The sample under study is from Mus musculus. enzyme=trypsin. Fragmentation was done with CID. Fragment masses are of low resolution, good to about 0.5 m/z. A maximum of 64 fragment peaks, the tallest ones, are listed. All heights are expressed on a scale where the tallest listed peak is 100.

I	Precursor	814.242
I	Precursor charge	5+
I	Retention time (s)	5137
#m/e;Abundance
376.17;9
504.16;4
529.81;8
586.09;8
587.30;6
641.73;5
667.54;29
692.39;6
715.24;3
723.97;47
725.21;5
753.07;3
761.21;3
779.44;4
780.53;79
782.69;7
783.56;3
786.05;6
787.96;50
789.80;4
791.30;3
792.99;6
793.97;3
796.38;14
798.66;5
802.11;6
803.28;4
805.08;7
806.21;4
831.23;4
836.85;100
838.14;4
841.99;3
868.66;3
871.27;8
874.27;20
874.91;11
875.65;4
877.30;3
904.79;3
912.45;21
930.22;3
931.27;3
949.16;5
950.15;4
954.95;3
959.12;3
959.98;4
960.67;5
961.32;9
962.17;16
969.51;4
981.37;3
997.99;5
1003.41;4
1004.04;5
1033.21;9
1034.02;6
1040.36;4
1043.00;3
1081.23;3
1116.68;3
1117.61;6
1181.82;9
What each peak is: 836.85 = y20^3, 780.53 = b12^2, 667.54 = b10^2, 912.45 = y22^3, 874.91 = y21^3, 961.32 = y23^3, 529.81 = y8^2 or b8^2, 586.09 = y6
Candidates, best first:
1) [TMT6plex]-VAISTEEVQFLIPPESQAEK[TMT6plex]PEAGDK[TMT6plex]PAAAEQ 90%
Modifications: a TMT 6/10/11-plex tag on the N-terminus, a TMT 6/10/11-plex tag on K20 and a TMT 6/10/11-plex tag on K26
Monoisotopic mass: 4066.1719 Da
Share of listed intensity explained: 41%
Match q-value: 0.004
From protein: Coiled-coil domain-containing protein 32 (Ccdc32, Q8BS39)
Location: 148-179
Organism: Mus musculus
Order not shown by the fragments: V1-Q9, P13-K26, P27-Q32